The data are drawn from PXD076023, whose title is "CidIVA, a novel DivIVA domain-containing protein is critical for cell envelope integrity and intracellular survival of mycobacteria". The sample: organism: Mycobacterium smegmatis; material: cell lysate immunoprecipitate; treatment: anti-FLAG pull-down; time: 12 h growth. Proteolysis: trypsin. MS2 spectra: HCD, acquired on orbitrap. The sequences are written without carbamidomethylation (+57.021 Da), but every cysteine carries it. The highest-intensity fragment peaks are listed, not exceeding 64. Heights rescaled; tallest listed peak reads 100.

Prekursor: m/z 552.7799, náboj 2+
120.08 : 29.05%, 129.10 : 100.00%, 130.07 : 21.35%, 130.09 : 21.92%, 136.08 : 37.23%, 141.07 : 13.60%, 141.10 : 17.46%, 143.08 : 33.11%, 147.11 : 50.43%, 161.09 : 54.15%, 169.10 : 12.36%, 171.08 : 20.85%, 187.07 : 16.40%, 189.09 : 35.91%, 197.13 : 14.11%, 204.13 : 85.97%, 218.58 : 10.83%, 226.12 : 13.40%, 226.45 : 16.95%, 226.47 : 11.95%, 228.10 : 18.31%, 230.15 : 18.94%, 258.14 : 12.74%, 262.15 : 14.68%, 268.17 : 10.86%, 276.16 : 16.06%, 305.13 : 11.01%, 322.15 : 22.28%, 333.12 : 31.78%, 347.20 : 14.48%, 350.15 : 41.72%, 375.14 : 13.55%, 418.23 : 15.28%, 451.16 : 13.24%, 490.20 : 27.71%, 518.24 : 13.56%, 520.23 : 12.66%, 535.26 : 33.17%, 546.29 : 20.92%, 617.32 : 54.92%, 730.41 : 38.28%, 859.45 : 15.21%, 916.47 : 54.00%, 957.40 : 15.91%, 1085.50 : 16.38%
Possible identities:
- STGELAQAAEK, very high, 99%
Modified residues: none
Molecular formula: C45H77N13O19
Share of listed intensity explained: 47%
Cleavages seen: 9 of 10
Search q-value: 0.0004
Measured neutral mass: 1103.545 Da
Termini: one end was not made by the enzyme
Fragment ions: y1-H2O+ 129.10 | y1-NH3+ 130.09 | y1+ 147.11 | a2+ 161.09 | b2-H2O+ 171.08 | b2+ 189.09 | b3-H2O+ 228.10 | y2-H2O+ 258.14 | y2+ 276.16 | y3+ 347.20 | b4+ 375.14 | y4+ 418.23 | y5+ 546.29 | y6+ 617.32 | y7+ 730.41 | y8+ 859.45 | y9+ 916.47